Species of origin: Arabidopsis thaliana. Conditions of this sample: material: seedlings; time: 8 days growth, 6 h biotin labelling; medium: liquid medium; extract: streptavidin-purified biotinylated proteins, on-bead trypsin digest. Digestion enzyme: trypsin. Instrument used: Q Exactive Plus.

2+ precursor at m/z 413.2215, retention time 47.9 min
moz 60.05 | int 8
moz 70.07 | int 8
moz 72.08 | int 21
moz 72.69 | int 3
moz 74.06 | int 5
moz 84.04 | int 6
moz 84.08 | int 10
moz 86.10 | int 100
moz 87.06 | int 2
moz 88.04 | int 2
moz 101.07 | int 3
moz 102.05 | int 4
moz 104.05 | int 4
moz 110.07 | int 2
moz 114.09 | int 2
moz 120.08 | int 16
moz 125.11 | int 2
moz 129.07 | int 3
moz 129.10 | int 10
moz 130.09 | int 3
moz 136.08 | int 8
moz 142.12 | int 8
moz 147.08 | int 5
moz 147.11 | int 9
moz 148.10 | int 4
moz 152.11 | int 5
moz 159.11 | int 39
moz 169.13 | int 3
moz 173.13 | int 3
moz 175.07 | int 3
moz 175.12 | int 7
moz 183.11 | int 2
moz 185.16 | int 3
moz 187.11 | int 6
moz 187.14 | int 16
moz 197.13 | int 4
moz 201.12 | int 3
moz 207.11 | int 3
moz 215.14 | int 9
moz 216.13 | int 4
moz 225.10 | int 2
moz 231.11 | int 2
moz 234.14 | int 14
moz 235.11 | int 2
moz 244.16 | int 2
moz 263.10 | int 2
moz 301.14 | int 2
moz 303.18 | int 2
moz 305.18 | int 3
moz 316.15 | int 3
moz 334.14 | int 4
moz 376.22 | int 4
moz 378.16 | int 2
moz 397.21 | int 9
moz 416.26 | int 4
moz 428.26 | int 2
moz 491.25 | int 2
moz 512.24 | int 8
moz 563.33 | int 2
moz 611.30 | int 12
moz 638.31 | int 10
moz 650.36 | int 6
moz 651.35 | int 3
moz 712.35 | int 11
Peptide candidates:
- LTVDYSK [confident]
Mods: none
Theoretical neutral mass: 824.4280 Da
Mass error: +0.6 ppm
Matched intensity: 59%
Bond coverage: 6 of 6
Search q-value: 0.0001
Peak assignments: y(1) = 147.11; y(2) = 234.14; y(3) = 397.21; y(4) = 512.24; y(5) = 611.30; y(6) = 712.35; b(2) = 215.14; y(1)-H2O = 129.10; y(1)-NH3 = 130.09; y(2)-H2O = 216.13; b(2)-H2O = 197.13; a(2) = 187.14; int(TV-CO) = 173.13; int(TV-H2O) = 183.11; int(TV) = 201.12; int(TVD) = 316.15; int(VDY) = 378.16; imm(S) = 60.05; imm(V) = 72.08; imm(T) = 74.06; imm(K-NH3) = 84.08; imm(L/I) = 86.10; imm(D) = 88.04; imm(Y) = 136.08